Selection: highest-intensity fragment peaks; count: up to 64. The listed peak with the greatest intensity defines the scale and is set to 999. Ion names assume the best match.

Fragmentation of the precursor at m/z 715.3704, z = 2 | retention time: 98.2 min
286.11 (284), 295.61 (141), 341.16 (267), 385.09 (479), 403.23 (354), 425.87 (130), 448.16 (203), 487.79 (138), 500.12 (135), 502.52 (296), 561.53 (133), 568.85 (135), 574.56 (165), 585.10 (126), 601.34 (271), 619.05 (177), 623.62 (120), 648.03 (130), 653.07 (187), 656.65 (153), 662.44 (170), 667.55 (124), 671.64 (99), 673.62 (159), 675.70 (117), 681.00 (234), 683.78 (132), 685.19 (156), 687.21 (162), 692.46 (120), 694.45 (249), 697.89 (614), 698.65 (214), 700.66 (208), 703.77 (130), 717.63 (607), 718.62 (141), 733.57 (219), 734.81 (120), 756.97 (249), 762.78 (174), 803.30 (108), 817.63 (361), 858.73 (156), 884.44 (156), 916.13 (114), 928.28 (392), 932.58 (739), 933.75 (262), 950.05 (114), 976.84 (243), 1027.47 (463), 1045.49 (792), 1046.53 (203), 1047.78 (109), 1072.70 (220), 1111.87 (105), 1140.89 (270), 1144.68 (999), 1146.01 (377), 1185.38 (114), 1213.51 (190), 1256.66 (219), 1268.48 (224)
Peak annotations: 403.23 -> y3; 502.52 -> y4; 817.63 -> y7; 932.58 -> y8; 1045.49 -> y9; 1144.68 -> y10; 286.11 -> b2; 385.09 -> b3; 928.28 -> b8; 1027.47 -> b9; 933.75 -> y8 iso1; 1046.53 -> y9 iso1
Candidates:
1. VWVIDDEAVIDR (confidence 99%)
Mods: none
Formula: C64H100N16O21
Mass error: +0.9 ppm
Share of listed intensity explained: 37%
Cleavages seen: 6 of 11
Protein match: DUF1015 domain-containing protein (CPZ25_016595, A0A4P9CDU8)
Organism: Eubacterium maltosivorans

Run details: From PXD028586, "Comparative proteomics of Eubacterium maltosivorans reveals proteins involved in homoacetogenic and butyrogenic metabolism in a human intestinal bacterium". The sample under study is from Eubacterium maltosivorans. Experimental condition: material: cells; time: late exponential phase. The protease here was trypsin. Recorded with CID fragmentation (instrument: LTQ Orbitrap). MS2 resolution: low (0.5 m/z tolerance).